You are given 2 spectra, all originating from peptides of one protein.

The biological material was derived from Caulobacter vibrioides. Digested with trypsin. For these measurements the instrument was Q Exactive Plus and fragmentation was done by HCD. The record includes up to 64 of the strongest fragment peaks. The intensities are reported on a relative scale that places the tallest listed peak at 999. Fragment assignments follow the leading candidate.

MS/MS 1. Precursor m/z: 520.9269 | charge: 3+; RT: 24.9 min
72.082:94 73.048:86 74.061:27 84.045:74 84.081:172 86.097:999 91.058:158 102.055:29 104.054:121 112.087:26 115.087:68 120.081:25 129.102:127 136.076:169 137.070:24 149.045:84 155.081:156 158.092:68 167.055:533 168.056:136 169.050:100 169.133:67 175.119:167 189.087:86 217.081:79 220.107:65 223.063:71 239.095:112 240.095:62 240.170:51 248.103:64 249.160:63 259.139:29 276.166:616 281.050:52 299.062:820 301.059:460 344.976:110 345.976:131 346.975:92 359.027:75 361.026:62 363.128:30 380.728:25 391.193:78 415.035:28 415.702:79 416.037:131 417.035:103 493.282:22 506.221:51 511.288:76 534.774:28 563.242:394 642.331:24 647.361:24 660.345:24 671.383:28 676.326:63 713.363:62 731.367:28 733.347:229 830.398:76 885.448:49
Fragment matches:
ion	m/z
y1	175.119
y2	276.166
y3	391.193
y4	506.221
y5	563.242
y6	676.326
y7	733.347
y8	830.398
y8++	415.702
b9	885.448
y1-NH3	158.092
y2-NH3	259.139
b5-H2O	511.288
b6-H2O	642.331
b7-H2O	713.363
a1	102.055
imm. T	74.061
imm. E-H2O	84.045
imm. K-NH3	84.081
imm. L/I	86.097
imm. M	104.054
imm. R-NH3	112.087
Likeliest peptide: EGTKLMAPGIGDDTR 99%

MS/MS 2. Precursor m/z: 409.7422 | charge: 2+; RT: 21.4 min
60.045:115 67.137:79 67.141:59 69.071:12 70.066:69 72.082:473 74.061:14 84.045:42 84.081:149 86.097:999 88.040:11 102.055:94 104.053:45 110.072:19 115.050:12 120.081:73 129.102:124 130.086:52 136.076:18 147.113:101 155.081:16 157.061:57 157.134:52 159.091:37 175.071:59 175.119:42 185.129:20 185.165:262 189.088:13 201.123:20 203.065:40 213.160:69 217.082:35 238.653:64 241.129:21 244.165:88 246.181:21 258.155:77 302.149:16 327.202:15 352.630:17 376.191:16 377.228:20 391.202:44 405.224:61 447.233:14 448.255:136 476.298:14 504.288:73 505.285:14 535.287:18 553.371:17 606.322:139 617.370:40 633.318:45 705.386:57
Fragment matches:
ion	m/z
y1	147.113
y4	448.255
y5	535.287
y6	606.322
y7	705.386
b2	213.160
y1-H2O	129.102
y1-NH3	130.086
a2	185.165
int(PG)	155.081
int(PGF)	302.149
imm. S	60.045
imm. P	70.066
imm. V	72.082
imm. K-NH3	84.081
imm. L/I	86.097
imm. F	120.081
Likeliest peptide: IVASPGFK 99%

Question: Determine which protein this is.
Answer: Aminoacyl-histidine dipeptidase (CCNA_03127, A0A0H3CE08).

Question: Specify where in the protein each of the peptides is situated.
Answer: IVASPGFK (36-43), EGTKLMAPGIGDDTR (137-151).

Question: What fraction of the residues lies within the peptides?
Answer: The coverage comes to 23 of 432 residues, or 5%.